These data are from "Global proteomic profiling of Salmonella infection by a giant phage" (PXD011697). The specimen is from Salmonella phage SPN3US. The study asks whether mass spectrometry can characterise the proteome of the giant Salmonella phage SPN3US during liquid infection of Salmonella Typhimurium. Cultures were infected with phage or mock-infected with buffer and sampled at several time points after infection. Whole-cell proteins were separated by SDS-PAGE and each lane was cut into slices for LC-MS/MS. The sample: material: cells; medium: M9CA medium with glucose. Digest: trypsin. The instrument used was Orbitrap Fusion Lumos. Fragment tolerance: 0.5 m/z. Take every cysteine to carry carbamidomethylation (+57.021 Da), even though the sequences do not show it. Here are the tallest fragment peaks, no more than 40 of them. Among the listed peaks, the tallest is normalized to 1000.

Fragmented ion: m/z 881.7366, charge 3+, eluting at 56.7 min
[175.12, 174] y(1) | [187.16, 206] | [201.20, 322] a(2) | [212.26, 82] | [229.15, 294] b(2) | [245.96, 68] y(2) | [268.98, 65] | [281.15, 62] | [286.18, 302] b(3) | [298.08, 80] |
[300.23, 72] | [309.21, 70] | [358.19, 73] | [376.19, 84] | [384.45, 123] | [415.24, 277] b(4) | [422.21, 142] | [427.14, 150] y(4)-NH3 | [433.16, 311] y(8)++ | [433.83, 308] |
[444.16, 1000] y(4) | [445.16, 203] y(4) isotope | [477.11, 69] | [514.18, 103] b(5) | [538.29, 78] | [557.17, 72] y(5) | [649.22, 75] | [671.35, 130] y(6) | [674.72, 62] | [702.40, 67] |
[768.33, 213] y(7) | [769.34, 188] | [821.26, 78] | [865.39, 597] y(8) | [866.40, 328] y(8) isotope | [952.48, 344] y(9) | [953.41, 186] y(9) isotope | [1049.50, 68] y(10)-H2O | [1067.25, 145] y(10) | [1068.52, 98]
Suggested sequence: DLGEVSGESCQATNQDSPPNIPTAR
P(correct): 99%
Modifications: only the fixed ones
Precursor error: +0.1 ppm
Intensity explained: 72%
Cleavages seen: 13 of 24
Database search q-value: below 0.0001
Observed mass: 2642.188 Da
Residues the ladder does not order: D1-L2, S6-Q15, P22-T23